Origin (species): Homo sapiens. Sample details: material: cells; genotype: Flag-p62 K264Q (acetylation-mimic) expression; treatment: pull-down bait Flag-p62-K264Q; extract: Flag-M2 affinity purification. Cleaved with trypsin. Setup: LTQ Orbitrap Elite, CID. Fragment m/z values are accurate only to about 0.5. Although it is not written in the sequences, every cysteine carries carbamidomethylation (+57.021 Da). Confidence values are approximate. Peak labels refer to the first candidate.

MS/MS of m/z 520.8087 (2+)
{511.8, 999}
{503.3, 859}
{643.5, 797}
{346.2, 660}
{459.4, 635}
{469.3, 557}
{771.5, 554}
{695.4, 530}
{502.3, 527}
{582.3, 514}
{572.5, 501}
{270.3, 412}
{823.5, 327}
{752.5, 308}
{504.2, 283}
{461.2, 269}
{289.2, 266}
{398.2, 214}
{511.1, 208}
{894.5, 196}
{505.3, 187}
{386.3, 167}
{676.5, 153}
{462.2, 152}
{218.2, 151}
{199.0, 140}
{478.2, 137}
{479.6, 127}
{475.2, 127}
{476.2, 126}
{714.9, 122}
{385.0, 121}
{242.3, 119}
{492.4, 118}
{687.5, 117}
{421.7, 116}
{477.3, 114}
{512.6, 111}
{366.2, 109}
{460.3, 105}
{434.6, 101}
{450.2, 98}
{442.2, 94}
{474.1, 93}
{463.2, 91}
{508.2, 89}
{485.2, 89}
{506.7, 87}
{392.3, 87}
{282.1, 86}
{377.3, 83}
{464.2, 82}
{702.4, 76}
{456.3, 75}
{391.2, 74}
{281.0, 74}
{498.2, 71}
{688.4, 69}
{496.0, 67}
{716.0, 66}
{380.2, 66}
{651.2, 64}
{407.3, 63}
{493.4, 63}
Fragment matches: precursor-H2O++ = 511.8, y7 = 643.5, y4 = 346.2, y5 = 459.4, b5 = 469.3, y8 = 771.5, b7 = 695.4, b6 = 582.3, y6 = 572.5, b3 = 270.3, b9 = 823.5, b8 = 752.5, y3 = 289.2, b4 = 398.2, b10 = 894.5, y8++ = 386.3, y2 = 218.2, b2 = 199.0, a3 = 242.3, y5 iso1 = 460.3, b4-H2O = 380.2
Peptide matches:
1. [Formyl]-LGAQALLGAAK - probable
Chemical formula: C46H81N13O14 | Matched intensity: 58% | Bonds covered: 9 of 10 | Residues the ladder does not order: L1-G2